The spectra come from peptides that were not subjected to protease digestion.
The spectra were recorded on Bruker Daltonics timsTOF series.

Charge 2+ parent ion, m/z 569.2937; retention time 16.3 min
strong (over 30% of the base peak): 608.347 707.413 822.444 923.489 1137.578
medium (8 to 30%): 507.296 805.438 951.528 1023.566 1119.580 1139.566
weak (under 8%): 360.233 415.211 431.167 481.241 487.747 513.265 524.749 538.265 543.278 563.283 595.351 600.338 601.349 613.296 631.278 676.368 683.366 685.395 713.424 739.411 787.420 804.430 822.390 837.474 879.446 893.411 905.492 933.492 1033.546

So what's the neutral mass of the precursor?
Subtract 1.00728 from the m/z and multiply the result by 2: 1136.573 Da.

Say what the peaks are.
  360.233 y3
  507.296 y4
  608.347 y5
  707.413 y6
  822.444 y7
  923.489 y8
  431.167 b4
  631.278 b6
  804.430 y7-18
  905.492 y8-18
  1137.578 p
  415.211 int. VTDV

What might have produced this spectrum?
DVTDVTFGKR - 99%